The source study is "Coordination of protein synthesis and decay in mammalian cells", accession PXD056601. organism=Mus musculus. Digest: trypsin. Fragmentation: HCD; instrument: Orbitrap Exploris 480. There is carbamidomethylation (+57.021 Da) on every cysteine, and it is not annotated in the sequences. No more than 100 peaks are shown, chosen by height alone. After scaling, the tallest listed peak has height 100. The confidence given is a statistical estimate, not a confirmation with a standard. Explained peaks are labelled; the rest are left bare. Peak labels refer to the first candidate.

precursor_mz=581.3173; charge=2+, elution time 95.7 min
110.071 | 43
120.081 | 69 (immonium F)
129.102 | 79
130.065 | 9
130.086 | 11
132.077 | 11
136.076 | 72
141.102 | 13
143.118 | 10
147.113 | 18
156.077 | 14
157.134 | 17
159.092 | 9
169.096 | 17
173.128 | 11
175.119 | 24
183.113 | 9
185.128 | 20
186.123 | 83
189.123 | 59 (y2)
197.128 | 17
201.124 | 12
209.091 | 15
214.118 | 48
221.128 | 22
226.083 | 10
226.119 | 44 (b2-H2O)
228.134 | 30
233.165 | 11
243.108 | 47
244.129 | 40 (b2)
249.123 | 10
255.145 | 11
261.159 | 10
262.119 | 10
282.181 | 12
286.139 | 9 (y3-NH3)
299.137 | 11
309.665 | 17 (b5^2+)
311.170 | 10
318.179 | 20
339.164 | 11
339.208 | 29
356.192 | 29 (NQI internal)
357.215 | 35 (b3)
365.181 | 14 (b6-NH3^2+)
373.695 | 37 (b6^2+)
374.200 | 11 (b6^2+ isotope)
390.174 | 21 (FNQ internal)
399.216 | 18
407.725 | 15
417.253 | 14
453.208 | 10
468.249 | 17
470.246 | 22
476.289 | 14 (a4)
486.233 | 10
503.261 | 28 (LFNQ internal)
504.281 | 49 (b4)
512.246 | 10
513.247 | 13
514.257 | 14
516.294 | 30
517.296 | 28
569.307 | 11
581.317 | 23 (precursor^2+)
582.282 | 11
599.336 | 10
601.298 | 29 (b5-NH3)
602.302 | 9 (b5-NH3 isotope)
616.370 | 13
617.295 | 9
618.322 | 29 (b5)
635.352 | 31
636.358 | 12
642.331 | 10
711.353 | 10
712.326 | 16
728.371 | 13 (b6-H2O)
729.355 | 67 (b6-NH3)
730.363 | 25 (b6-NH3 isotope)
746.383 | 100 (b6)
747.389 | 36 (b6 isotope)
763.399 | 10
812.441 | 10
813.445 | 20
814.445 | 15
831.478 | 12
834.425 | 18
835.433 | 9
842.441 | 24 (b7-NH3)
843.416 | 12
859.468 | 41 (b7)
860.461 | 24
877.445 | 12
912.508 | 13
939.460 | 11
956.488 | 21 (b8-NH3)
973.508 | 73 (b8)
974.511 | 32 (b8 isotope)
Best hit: DKLFNQINVA
Certainty: firm
Molecular formula: C52H84N14O16
Precursor mass error: +0.9 ppm
Explained intensity: 43%
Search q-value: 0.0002
Protein: COP9 signalosome complex subunit 5 (Cops5, O35864)
Position in protein: 325-334